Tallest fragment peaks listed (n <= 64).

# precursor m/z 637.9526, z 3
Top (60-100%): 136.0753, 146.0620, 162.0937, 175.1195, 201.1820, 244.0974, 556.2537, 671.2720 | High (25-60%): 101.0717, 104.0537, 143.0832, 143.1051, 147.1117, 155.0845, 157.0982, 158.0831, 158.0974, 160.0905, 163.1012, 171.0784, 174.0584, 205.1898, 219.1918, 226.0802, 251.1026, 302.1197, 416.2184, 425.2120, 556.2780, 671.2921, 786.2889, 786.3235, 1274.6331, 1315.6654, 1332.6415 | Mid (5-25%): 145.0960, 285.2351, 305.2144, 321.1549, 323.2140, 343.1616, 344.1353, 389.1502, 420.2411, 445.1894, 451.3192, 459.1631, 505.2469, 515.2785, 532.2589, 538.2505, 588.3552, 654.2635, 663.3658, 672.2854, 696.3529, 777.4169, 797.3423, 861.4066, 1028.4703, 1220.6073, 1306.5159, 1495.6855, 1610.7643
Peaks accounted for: [(101.0717, "immonium Q"), (104.0537, "immonium M"), (136.0753, "immonium Y"), (146.0620, "a1"), (174.0584, "b1"), (175.1195, "y1"), (302.1197, "b2"), (305.2144, "whole tag"), (321.1549, "y2-NH3"), (389.1502, "a3"), (425.2120, "y3"), (538.2505, "y4-H2O"), (556.2537, "y4"), (654.2635, "y5-NH3"), (663.3658, "internal K(+304.21)DD"), (671.2720, "y5"), (786.3235, "y6"), (861.4066, "y11-NH3^2"), (1332.6415, "y8"), (1495.6855, "y9"), (1610.7643, "y10")]
Interpretation: (+42.01)-MQDYNK(+304.21)DDMSYR (confident)
Theoretical neutral mass: 1910.8446 Da | Share of listed intensity explained: 41% | Bonds covered: 9 of 11 | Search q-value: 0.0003 | Neutral mass: 1910.836 Da | Residues the ladder does not order: N5-K6, S10-Y11

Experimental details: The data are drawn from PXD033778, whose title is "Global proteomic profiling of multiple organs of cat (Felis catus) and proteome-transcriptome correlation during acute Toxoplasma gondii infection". The sample under study is from Felis catus. Sample conditions: time: 7 days post-infection. Digestion protease: trypsin. MS/MS acquired on TripleTOF 5600.